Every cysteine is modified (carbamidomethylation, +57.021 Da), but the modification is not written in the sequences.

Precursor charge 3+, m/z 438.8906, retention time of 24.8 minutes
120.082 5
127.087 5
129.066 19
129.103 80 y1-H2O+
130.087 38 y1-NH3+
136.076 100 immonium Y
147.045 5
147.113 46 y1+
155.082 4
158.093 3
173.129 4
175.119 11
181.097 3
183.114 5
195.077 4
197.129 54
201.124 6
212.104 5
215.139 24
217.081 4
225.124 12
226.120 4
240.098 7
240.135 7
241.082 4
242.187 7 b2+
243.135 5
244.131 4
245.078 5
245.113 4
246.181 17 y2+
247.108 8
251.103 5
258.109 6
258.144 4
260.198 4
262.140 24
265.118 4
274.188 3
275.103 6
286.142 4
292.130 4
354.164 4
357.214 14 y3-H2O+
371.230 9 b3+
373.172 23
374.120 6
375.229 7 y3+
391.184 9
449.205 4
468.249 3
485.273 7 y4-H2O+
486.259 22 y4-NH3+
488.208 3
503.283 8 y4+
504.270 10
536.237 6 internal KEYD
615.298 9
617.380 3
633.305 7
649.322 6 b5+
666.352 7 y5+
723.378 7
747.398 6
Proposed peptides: {"LKEYDYQEVK": 0.99}
Elemental formula: C60H91N13O20; Precursor mass error: -0.3 ppm; Intensity explained: 49%; Backbone bonds with an ion: 7 of 9; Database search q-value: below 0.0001; Source protein: Threonine--tRNA ligase (thrS, B4ETK6); Location: 285-294; Measured neutral mass: 1313.650 Da; Order not shown by the fragments: L1-K2, Y4-D5

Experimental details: The study's record names Candida albicans and Proteus mirabilis HI4320. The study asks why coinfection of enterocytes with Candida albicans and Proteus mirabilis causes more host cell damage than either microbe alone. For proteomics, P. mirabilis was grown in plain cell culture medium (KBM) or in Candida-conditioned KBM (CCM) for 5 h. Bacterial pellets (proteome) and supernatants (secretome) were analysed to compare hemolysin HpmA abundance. The sample: strain: HI4320; medium: KBM cell culture medium; treatment: none (unconditioned medium); time: 5 h. Protease for the digest: trypsin. Instrument = Q Exactive HF.